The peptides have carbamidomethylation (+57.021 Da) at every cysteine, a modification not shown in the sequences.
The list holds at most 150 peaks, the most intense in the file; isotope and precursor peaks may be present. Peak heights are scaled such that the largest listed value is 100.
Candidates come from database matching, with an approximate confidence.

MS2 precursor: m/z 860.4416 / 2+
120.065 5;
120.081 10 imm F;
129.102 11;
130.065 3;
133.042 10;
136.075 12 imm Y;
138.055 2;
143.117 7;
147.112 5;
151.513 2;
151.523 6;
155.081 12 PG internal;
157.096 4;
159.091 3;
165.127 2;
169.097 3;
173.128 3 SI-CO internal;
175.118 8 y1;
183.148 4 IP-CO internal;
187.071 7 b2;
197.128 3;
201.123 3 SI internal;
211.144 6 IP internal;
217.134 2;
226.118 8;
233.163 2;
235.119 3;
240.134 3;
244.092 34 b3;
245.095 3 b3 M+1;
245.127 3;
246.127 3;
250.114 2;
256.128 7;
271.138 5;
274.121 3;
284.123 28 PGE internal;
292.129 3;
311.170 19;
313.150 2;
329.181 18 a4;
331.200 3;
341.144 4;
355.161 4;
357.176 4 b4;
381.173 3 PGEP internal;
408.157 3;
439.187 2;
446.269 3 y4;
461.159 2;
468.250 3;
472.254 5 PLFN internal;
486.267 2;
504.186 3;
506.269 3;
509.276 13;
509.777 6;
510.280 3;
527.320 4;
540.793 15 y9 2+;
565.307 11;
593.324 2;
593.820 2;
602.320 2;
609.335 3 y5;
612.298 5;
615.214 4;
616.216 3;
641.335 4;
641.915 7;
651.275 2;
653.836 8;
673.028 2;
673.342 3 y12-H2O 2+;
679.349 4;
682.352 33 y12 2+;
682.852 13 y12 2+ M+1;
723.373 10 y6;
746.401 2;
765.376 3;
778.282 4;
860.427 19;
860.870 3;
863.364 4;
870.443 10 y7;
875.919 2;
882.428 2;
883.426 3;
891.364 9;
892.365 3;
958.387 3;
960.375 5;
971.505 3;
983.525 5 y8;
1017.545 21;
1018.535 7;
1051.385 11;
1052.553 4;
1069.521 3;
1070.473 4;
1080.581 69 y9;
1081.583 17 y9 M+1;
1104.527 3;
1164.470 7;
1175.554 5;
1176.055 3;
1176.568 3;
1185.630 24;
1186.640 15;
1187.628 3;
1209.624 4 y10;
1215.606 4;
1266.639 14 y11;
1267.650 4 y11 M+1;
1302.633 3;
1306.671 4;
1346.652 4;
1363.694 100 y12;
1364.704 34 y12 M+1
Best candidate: ADGIPGEPLFNYASIR (confidence 99%)
Mods: none
Elemental formula: C78H118N20O24
Explained intensity: 53%
Precursor neutral mass: 1718.869 Da
Residues whose order the peaks leave open: A1-D2, A13-I15

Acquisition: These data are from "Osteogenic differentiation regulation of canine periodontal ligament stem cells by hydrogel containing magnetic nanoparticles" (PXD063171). Organism of origin: Canis lupus lupus. Sample conditions: material: periodontal ligament stem cells. Cleaved with trypsin. The instrument used was Q Exactive.